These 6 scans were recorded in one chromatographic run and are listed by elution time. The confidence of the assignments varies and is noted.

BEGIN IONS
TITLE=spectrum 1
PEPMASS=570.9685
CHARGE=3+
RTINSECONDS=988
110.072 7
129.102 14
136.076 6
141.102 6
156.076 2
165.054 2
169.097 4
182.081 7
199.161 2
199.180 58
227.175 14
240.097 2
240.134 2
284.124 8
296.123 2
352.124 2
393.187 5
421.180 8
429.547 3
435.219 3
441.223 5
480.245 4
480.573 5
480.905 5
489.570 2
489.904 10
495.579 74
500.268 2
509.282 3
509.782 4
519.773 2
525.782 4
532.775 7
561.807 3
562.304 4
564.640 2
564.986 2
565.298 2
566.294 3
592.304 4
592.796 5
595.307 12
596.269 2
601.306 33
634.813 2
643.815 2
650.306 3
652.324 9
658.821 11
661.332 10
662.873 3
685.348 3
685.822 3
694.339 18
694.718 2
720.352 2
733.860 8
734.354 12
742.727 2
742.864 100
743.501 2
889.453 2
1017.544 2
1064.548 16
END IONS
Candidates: {"LIPADHPSRKKGDNY": 0.99}
Cleavages seen: 8 of 14; Stretches of unproven order: P7-K10, K11-D13
Annotation: 742.864 [y13^2+], 495.579 [y13^3+], 199.180 [a2], 601.306 [y10^2+], 694.339 [y12^2+], 1064.548 [y9], 227.175 [b2], 734.354 [y13-NH3^2+], 658.821 [y11^2+], 421.180 [internal PADH], 284.124 [internal PAD], 733.860 [y13-H2O^2+], 110.072 [imm(H)], 532.775 [y9^2+], 182.081 [y1], 136.076 [imm(Y)], 141.102 [internal PA-CO], 592.796 [y10-NH3^2+], 169.097 [internal PA], 592.304 [y10-H2O^2+], 650.306 [y11-NH3^2+], 685.822 [y12-NH3^2+], 296.123 [y2], 565.298 [prec-NH3^3+], 596.269 [y5]

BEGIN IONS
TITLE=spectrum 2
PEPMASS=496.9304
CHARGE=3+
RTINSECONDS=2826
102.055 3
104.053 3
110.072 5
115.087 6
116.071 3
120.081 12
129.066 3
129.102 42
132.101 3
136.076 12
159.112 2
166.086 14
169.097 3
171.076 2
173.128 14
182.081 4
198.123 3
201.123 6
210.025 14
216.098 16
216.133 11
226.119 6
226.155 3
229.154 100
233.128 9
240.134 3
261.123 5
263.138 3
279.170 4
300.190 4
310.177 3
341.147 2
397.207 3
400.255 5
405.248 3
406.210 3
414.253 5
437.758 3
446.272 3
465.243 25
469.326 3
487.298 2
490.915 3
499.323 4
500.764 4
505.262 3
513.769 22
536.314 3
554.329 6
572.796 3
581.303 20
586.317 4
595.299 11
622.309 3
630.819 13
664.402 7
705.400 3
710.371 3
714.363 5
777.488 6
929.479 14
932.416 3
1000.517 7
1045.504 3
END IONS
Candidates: {"SKIGRSGENPYAPL": 0.90}
Cleavages seen: 6 of 13; Stretches of unproven order: S1-K2, I3-N9
Annotation: 229.154 [y2], 465.243 [b9^2+], 513.769 [b10^2+], 929.479 [b9], 630.819 [b12^2+], 136.076 [imm(Y)], 216.133 [b2], 595.299 [b11^2+], 233.128 [internal PY-CO], 261.123 [internal PY], 300.190 [y3], 622.309 [b12-NH3^2+], 132.101 [y1], 169.097 [internal AP], 198.123 [b2-H2O], 102.055 [imm(E)], 341.147 [internal ENP]

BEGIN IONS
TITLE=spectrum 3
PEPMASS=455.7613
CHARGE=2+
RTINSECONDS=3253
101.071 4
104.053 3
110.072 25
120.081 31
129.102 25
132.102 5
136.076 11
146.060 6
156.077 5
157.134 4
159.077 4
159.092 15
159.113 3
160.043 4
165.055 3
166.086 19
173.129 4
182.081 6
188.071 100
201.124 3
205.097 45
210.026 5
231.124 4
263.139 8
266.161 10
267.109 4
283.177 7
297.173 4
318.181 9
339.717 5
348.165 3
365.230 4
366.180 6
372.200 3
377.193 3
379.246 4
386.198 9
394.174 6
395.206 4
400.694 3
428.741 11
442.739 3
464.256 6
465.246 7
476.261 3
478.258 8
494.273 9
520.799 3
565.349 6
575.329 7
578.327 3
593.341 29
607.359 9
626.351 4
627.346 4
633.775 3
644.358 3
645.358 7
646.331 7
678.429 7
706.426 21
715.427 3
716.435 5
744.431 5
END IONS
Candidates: {"KHEVVIW": 0.80, "another sequence or form": 0.20}
Annotation: 205.097 [y1], 593.341 [b5], 110.072 [imm(H)], 706.426 [b6], 159.092 [imm(W)], 266.161 [b2], 318.181 [y2], 494.273 [b4], 645.358 [y5], 678.429 [a6], 465.246 [internal HEVV], 575.329 [b5-H2O], 565.349 [a5], 366.180 [internal HEV], 627.346 [y5-H2O], 297.173 [b5^2+], 395.206 [b3], 348.165 [internal HEV-H2O], 377.193 [b3-H2O], 476.261 [b4-H2O]

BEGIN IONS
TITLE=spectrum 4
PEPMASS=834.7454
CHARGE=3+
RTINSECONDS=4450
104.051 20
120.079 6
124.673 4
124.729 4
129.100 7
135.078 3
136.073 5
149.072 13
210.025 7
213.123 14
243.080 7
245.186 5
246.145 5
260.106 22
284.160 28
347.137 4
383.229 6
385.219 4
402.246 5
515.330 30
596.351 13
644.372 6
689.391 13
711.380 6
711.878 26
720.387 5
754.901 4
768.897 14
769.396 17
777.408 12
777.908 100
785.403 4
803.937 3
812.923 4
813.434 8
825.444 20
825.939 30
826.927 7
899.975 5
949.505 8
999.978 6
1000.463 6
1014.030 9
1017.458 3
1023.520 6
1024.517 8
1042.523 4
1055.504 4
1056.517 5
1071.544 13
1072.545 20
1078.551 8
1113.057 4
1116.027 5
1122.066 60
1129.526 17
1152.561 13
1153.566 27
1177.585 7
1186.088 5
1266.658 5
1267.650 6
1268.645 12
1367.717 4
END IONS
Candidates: {"MQSEEVEDSGGARRSVIGSGPQLL": 0.90}
Cleavages seen: 6 of 23; Stretches of unproven order: M1-Q2, E7-Q22
Annotation: 1122.066 [y22^2+], 260.106 [b2], 104.051 [imm(M)], 1129.526 [b22^2+], 1014.030 [y20^2+], 1078.551 [y21^2+], 949.505 [y19^2+], 243.080 [b2-NH3], 1177.585 [y23-NH3^2+], 899.975 [y18^2+], 245.186 [y2], 1113.057 [y22-H2O^2+], 347.137 [b3]

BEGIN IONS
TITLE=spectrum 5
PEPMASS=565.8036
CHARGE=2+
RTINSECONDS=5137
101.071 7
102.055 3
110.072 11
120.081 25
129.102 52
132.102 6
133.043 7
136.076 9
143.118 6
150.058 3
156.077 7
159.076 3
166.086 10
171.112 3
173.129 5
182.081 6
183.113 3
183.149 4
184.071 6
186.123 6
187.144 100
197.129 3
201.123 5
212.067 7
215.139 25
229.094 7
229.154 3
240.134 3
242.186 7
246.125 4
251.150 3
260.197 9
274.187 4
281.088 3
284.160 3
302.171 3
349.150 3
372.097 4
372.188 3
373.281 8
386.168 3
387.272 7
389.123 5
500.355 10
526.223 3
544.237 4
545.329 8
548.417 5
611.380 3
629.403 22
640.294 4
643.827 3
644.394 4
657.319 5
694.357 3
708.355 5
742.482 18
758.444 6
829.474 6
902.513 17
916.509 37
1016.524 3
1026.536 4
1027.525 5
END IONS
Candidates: {"NNC(+57.02)LEILRV": 0.99}
Cleavages seen: 6 of 8; Stretches of unproven order: R8-V9
Annotation: 629.403 [y5], 742.482 [y6], 902.513 [y7], 500.355 [y4], 212.067 [b2-NH3], 133.043 [imm(C(cam))], 387.272 [y3], 229.094 [b2], 389.123 [b3], 372.097 [b3-NH3], 274.187 [y2], 102.055 [imm(E)]

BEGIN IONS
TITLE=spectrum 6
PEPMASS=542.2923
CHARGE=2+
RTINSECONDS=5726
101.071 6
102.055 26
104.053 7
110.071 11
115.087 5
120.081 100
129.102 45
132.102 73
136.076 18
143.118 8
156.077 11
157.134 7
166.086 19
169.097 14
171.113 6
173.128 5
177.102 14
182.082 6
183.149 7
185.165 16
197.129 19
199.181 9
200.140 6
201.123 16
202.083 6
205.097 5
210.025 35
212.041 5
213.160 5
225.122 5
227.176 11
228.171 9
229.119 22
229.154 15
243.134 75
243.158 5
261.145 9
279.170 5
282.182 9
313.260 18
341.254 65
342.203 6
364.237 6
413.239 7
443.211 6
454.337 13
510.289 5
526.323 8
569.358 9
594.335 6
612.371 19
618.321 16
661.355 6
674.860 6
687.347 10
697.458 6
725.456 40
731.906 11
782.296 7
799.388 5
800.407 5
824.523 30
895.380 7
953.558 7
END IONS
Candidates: no peptide assigned

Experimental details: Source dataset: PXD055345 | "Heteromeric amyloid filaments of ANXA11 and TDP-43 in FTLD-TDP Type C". Taxonomy: Homo sapiens. Sarkosyl-insoluble filaments were extracted from cortex of individuals with FTLD-TDP Type C and analysed by chymotryptic peptide mass spectrometry. The aim was to identify the proteins that make up the filaments, including ANXA11 together with TDP-43. Runs are STAGE-tip peptide fractions from two individuals. Sample details: material: prefrontal cortex, sarkosyl-insoluble filament extract; clinical group: FTLD-TDP type C; extract: sarkosyl-insoluble, chymotrypsin digest; fraction: 3. Proteolytic enzyme: chymotrypsin. Acquisition details: instrument Q Exactive Plus, fragmentation HCD.